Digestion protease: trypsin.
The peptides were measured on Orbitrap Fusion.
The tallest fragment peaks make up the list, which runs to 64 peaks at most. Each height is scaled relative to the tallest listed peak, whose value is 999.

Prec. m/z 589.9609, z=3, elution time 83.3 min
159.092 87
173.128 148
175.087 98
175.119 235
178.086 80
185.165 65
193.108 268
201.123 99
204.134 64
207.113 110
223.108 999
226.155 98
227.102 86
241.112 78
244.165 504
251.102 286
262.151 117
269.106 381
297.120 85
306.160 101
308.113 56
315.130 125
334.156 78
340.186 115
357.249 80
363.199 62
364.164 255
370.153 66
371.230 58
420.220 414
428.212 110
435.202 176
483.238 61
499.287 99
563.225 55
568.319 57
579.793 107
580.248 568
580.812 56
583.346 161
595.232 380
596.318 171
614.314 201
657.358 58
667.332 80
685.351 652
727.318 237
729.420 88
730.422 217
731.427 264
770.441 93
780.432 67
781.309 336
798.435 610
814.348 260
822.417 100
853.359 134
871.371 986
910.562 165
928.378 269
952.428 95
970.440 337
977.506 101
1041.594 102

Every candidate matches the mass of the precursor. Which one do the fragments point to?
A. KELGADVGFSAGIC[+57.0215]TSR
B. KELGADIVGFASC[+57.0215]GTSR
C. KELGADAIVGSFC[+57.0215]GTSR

C - KELGADAIVGSFC[+57.0215]GTSR. Matched b and y ions per candidate: 6 for A, 8 for B and 15 for C.

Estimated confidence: secure, 99%
Matched peaks:
175.119,y1+
262.151,y2+
315.130,internal GADA
363.199,y3+
364.164,y6++
371.230,b3+
420.220,y4+
499.287,b5+
563.225,y5-NH3+
580.248,y5+
614.314,b6+
657.358,a7+
685.351,b7+
727.318,y6+
770.441,a8+
780.432,b8-H2O+
798.435,b8+
814.348,y7+
853.359,y8-H2O+
871.371,y8+
952.428,y9-H2O+
970.440,y9+
Looks chimeric with: SYFWC[+57.0215]AC[+57.0215]GK (2+), giving y2+ 204.134, b2+ 251.102, y4+ 435.202, y5+ 595.232, y6+ 781.309, y7+ 928.378